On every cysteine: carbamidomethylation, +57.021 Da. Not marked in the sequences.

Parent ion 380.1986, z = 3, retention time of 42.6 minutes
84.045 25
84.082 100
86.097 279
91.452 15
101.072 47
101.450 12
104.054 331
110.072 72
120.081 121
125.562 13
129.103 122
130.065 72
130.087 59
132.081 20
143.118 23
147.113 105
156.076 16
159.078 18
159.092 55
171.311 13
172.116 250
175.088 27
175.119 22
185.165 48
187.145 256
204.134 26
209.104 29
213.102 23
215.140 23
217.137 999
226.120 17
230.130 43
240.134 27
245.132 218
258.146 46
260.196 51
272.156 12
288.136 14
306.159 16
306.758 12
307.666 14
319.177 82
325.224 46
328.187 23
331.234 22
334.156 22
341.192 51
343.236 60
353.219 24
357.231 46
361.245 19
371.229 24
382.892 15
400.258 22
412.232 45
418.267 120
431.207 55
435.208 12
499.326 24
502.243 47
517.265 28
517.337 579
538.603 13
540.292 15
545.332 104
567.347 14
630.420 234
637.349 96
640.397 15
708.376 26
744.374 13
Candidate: PFWAPQAHGK 0.99
Mass error: +1.8 ppm; Cleavages seen: 8 of 9; Source protein: Transcriptional repressor RHIT (ZNF205, O95201); Residues: 168-177; Species: Homo sapiens; Neutral mass: 1137.574 Da; Order taken from the database: P1-F2
Peak labels: 84.045: imm(Q-NH3) | 84.082: imm(K-NH3) | 101.072: imm(Q) | 110.072: imm(H) | 120.081: imm(F) | 129.103: y1-H2O+ | 130.087: y1-NH3+ | 147.113: y1+ | 159.092: imm(W) | 204.134: y2+ | 217.137: a2+ | 245.132: b2+ | 319.177: y6++ | 341.192: y3+ | 412.232: y4+ | 431.207: b3+ | 502.243: b4+ | 540.292: y5+ | 637.349: y6+ | 708.376: y7+

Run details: The material is from Homo sapiens. Sample details: treatment: SP1 motif DNA; method: label-free; reduction/alkylation: TCEP and MMTS. Peptides were produced with trypsin as the protease. Precursor fragmentation: HCD.